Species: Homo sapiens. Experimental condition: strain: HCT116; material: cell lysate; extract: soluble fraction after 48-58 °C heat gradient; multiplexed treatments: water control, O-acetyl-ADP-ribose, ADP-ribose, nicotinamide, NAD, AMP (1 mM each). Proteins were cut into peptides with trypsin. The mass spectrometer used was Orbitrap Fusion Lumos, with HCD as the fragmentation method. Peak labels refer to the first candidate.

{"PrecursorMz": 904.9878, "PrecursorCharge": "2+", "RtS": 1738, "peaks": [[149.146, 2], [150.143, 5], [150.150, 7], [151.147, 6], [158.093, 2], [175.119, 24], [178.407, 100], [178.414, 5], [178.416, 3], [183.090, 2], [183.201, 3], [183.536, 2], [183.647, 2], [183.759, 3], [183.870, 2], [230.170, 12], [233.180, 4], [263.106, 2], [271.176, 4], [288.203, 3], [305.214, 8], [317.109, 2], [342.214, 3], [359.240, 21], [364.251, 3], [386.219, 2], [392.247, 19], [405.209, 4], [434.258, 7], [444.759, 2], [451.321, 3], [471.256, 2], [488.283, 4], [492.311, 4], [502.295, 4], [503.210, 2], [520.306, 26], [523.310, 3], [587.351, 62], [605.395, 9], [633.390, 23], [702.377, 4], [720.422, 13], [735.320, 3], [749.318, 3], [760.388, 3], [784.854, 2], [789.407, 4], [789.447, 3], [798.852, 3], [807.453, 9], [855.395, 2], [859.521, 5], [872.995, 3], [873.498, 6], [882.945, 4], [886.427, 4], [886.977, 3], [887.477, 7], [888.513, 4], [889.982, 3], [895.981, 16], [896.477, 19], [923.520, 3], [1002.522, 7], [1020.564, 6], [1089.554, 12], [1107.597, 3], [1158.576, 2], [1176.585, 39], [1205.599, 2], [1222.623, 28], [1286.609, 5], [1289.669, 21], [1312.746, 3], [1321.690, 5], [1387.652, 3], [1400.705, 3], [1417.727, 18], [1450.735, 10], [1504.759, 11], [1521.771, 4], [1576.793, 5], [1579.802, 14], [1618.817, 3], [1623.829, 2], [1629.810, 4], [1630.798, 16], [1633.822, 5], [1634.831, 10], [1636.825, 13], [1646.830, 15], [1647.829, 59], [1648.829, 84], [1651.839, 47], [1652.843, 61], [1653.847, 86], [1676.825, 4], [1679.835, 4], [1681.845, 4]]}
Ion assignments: 175.119 [y1 +R]; 288.203 [y2 +L]; 359.240 [y3 +A]; 488.283 [y4 +E]; 587.351 [y5 +V]; 702.377 [y6 +D]; 789.407 [y7 +S]; 1002.522 [y9 +VN]; 1089.554 [y10 +S]; 1176.585 [y11 +S]; 1289.669 [y12 +I]; 1417.727 [y13 +Q]; 392.247 [b1 +(+304.21)-S]; 520.306 [b2 +Q]; 633.390 [b3 +I]; 720.422 [b4 +S]; 807.453 [b5 +S]; 1020.564 [b7 +VN]; 1107.597 [b8 +S]; 1222.623 [b9 +D]; 1321.690 [b10 +V]; 1450.735 [b11 +E]; 1521.771 [b12 +A]; 158.093 [y1-NH3]; 271.176 [y2-NH3]; 342.214 [y3-NH3]; 471.256 [y4-NH3]; 886.427 [y8-NH3]; 1158.576 [y11-H2O]; 1400.705 [y13-NH3]; 502.295 [b2-H2O]; 789.447 [b5-H2O]; 888.513 [b6-H2O]; 1205.599 [b9-NH3]; 364.251 [a1]; 492.311 [a2]; 605.395 [a3]; 895.981 [precursor-H2O++]; 896.477 [precursor-NH3++]; 317.109 [internal NSD]; 305.214 [tag ion]
Top candidate: (+304.21)-SQISSVNSDVEALR
Certainty: 0.99
Modifications: a TMTpro tag on the N-terminus | Monoisotopic mass: 1807.9600 Da | Precursor mass error: +0.6 ppm | Explained intensity: 40% | Cleavages seen: 12 of 13 | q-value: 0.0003 | Organism: Homo sapiens | Residues the ladder does not order: V6-N7